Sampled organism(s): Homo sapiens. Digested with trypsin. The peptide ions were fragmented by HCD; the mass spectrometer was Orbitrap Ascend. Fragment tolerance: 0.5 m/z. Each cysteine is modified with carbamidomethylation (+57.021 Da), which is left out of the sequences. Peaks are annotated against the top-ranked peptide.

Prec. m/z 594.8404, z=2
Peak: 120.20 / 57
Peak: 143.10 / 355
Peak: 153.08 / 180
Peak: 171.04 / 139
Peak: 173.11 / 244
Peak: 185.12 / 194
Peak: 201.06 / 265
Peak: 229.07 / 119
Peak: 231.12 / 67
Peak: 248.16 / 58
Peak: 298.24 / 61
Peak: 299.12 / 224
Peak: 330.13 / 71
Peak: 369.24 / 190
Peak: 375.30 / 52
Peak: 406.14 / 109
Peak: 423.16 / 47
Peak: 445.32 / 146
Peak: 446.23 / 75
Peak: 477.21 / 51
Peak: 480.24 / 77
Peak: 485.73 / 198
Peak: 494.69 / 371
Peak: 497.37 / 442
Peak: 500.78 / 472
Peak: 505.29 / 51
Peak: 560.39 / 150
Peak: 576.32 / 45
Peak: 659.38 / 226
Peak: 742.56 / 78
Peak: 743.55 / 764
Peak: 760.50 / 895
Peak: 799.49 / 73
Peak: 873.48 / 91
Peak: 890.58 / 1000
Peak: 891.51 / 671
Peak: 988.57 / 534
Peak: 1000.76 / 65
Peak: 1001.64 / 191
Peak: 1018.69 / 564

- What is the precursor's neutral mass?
  1187.666 Da, where the mass equals 2 times (m/z − 1.00728).

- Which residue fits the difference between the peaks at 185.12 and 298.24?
  Observed 113.12, residue mass 113.08, matched to leucine or isoleucine (L/I).

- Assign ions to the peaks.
  185.12: y1 +R(+10), 298.24: y2 +L, 369.24: y3 +A, 497.37: y4 +Q, 743.55: y6 +FV, 890.58: y7 +F, 1018.69: y8 +Q, 171.04: b2 +AV, 299.12: b3 +Q, 480.24: y4-NH3, 1001.64: y8-NH3, 153.08: b2-H2O, 576.32: b5-NH3, 143.10: a2, 873.48: b8-H2O or y7-NH3, 120.20: F immonium

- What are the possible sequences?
  AVQFFVQALR(+10)
Conf.: 99%

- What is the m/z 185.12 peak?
  Ion y1 is the peak at m/z 185.12: the last residue (R), charge 1+.

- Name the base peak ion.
  What appears at m/z 890.58 is y7, namely the last 7 residues (FFVQALR), charge 1+.